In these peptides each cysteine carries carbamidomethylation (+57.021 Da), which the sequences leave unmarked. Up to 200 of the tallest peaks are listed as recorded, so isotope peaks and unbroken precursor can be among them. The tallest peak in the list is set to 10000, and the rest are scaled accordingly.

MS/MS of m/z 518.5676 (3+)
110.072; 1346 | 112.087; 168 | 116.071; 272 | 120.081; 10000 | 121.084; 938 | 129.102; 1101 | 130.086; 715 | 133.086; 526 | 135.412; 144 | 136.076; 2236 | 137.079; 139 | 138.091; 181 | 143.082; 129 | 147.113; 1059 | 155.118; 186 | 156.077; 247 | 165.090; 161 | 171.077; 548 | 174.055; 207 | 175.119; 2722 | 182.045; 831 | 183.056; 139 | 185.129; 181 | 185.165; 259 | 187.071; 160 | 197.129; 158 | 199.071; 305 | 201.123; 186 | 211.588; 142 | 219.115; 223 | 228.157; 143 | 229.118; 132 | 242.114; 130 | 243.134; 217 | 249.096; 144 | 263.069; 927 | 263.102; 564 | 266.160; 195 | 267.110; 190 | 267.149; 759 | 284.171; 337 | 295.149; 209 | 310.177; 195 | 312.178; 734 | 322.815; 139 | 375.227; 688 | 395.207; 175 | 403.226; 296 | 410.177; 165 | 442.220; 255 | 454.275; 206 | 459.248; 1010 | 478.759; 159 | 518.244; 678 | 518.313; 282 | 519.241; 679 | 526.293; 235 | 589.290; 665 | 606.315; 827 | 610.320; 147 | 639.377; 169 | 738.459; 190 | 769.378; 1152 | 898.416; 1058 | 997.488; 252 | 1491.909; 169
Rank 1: FFDM[Oxidation]VEYFFHR
Reliability: 98%
Other candidates: n/a
Modified residues: oxidation on M4
Precursor mass error: +0.0 ppm
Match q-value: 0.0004
Measured neutral mass: 1552.681 Da
Order not shown by the fragments: F1-M4
What each peak is: 110.07 -> Imm-H; 112.09 -> Imm-R-NH3; 120.08 -> Imm-F; 121.08 -> Imm-F M+1; 136.08 -> Imm-Y; 137.08 -> Imm-Y M+1; 175.12 -> y1; 201.12 -> int. VE-CO; 229.12 -> int. VE; 263.07 -> int. DM[Oxidation]; 263.10 -> int. FD; 267.15 -> a2; 312.18 -> y2; 442.22 -> y3-NH3; 459.25 -> y3; 589.29 -> y4-NH3; 606.32 -> y4; 769.38 -> y5; 898.42 -> y6; 997.49 -> y7

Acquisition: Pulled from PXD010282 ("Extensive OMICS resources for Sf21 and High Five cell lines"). Organisms in this study: Spodoptera frugiperda and Trichoplusia ni. Conditions of this sample: strain: Sf21; material: cells; extract: tryptic peptides, high pH reversed-phase prefractionated; method: MaxQuant Andromeda peak list, HCD FTMS. Proteins were cut into peptides with trypsin. Fragment peaks have been charge-reduced to 1+ wherever their charge could be determined.